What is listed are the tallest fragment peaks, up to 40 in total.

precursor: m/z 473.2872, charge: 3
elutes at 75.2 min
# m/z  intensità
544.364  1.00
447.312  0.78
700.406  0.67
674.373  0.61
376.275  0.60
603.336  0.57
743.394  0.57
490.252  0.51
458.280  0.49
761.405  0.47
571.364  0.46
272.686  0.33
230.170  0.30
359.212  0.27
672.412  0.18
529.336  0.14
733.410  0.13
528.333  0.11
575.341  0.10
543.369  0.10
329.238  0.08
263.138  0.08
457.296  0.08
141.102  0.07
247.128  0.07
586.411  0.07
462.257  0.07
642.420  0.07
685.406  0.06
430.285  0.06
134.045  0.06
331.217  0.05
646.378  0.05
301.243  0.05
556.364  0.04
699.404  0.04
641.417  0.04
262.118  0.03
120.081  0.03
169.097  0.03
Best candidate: [+229.1629]-EMLASLPAK[+229.1629] [0.99]
Formula: C58[13C]8H114N12[15N]2O17S
Monoisotopic mass: 1416.8416 Da
Bonds covered: 8 of 8
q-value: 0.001
Taxon: Drosophila melanogaster
What each peak is: y3 (544.364), y2 (447.312), b4 (674.373), y1 (376.275), b3 (603.336), b5-H2O (743.394), b2 (490.252), b5 (761.405), y3^2+ (272.686), tag ion (230.170), b1 (359.212), a5 (733.410), a3 (575.341), internal-PA-CO (141.102), a2 (462.257), y2-NH3 (430.285), a1 (331.217), a4 (646.378), internal-PA (169.097)

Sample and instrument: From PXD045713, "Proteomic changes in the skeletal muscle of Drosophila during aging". Source species: Drosophila melanogaster. Sample details: run type: fraction series; strain: w1118; material: thorax (skeletal muscle), male; mixed conditions: age 1 week and 8 weeks; fraction: 1. Proteins were digested with trypsin. Data were collected with HCD fragmentation on Orbitrap Fusion.